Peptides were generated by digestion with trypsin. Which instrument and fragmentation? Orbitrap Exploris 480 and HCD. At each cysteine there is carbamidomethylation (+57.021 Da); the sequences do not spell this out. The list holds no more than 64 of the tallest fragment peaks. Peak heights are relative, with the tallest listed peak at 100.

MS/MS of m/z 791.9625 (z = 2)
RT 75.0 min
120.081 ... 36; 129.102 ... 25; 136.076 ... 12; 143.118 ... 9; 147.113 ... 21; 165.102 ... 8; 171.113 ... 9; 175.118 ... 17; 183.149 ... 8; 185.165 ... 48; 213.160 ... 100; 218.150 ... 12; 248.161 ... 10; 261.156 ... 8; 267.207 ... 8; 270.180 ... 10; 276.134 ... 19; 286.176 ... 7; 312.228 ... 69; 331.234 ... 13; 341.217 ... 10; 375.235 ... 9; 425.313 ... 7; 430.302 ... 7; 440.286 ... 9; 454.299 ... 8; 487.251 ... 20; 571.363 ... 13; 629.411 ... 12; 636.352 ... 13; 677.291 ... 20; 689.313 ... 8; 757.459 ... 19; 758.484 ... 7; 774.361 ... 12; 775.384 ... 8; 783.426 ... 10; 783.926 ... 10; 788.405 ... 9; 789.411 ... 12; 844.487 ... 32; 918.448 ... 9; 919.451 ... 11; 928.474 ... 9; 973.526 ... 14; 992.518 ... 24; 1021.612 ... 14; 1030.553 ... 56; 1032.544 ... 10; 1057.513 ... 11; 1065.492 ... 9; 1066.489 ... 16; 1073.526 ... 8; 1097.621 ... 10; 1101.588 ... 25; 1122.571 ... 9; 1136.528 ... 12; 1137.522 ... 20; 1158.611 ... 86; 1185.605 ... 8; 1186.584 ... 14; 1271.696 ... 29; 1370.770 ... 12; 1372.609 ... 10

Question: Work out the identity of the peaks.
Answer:
147.113: y1 +K
218.150: y2 +A
331.234: y3 +L
430.302: y4 +V
757.459: y9
844.487: y10 +S
973.526: y11 +E
1030.553: y12 +G
1101.588: y13 +A
1158.611: y14 +G
1271.696: y15 +L
636.352: y15 2+
1370.770: y16 +V
213.160: b2 +IV
312.228: b3 +V
425.313: b4 +L
129.102: y1-H2O
185.165: a2
143.118: internal LG-CO
171.113: internal LG
270.180: internal VLG
341.217: internal VLGA

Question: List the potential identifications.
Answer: IVVLGAGESGAGAAVLAK
Estimated confidence: confident
Lower-ranked matches: none